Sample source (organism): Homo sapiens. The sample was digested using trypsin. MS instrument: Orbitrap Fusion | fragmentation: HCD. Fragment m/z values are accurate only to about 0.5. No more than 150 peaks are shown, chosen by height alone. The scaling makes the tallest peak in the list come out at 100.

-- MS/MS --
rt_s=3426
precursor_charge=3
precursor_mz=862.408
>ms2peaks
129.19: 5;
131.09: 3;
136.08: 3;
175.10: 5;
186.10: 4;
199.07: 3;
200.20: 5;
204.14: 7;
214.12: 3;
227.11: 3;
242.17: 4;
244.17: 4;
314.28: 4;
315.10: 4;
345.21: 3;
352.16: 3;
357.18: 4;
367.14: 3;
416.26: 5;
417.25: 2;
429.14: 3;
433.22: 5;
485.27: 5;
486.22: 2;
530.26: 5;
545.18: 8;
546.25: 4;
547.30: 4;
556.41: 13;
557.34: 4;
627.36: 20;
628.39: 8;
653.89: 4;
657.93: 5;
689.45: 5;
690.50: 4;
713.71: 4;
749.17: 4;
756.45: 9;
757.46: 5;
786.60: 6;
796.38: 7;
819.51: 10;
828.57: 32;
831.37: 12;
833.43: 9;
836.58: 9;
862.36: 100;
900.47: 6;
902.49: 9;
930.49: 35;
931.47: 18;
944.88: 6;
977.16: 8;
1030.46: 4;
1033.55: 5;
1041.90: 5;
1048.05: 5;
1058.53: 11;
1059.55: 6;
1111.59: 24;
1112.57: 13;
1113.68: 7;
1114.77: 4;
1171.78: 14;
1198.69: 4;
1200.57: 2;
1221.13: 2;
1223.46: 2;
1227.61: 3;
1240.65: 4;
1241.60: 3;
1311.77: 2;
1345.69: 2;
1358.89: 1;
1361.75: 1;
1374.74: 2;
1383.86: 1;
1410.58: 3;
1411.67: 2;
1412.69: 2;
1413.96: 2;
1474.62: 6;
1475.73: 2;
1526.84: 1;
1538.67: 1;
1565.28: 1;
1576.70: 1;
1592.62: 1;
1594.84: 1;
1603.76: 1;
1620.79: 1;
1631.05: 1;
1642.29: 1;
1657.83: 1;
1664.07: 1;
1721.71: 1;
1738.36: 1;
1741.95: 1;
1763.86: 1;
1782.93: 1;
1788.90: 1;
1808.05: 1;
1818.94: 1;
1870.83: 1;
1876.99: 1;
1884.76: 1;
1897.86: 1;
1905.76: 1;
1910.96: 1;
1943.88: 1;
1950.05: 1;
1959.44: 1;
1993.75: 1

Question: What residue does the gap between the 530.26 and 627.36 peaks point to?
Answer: The two peaks differ by 97.10; this matches proline (P), residue mass 97.05.

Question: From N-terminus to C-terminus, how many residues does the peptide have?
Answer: Residue count: 24.

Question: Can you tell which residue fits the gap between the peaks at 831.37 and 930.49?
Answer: The two peaks differ by 99.12; this matches valine (V), residue mass 99.07.

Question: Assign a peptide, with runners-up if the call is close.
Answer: YPDRWIVPGGGM(+15.99)EPEEEPGGAAVR, probability 99%

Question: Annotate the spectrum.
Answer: 175.10 is y1; 345.21 is y3; 416.26 is y4; 530.26 is y6; 627.36 is y7; 314.28 is y7^2; 756.45 is y8; 1111.59 is y11; 556.41 is y11^2; 1240.65 is y12; 828.57 is y17^2; 131.09 is b2^2; 831.37 is b6; 930.49 is b7; 1198.69 is b11; 1345.69 is b12; 1474.62 is b13; 786.60 is b14^2; 1223.46 is y12-17; 819.51 is y17-18^2; 1048.05 is b19-18^2; 902.49 is a7; 136.08 is imm(Y); 628.39 is y7 isotope; 757.46 is y8 isotope; 931.47 is b7 isotope; 1112.57 is y11 isotope; 1241.60 is y12 isotope; 1475.73 is b13 isotope

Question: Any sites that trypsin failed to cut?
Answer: 1, on the C-terminal side of R4.

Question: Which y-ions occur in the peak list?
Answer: y1, y3, y4, y6, y7, y8, y11, y12 and y17.